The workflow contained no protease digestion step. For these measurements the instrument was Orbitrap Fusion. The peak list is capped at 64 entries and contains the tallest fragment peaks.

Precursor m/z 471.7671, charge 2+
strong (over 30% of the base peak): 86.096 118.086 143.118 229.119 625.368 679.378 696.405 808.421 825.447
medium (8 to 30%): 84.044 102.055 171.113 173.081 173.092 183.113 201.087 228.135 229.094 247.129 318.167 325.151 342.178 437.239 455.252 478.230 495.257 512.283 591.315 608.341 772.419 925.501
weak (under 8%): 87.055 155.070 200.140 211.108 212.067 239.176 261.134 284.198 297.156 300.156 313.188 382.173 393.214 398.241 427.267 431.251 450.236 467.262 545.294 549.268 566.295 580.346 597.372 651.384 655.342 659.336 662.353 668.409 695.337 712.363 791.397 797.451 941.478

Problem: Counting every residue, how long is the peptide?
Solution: 9 amino acid residues.

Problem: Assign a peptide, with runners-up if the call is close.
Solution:
1) GLLNNIAEV: secure

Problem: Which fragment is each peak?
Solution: E-H2O immonium = 84.044 | L/I immonium = 86.096 | N immonium = 87.055 | E immonium = 102.055 | y1 = 118.086 | a2 = 143.118 | b2 = 171.113 | AE-CO internal = 173.092 | LN-CO internal = 200.140 | AE internal = 201.087 | LN internal = 228.135 | NN internal = 229.094 | y2-H2O = 229.119 | y2 = 247.129 | b3 = 284.198 | y3-H2O = 300.156 | y3 = 318.167 | LNN internal = 342.178 | b4 = 398.241 | y4 = 431.251 | b5-NH3 = 495.257 | b5 = 512.283 | y5 = 545.294 | a6 = 597.372 | b6-NH3 = 608.341 | b6 = 625.368 | y6 = 659.336 | a7 = 668.409 | b7-NH3 = 679.378 | b7 = 696.405 | y7 = 772.419 | a8 = 797.451 | b8-NH3 = 808.421 | b8 = 825.447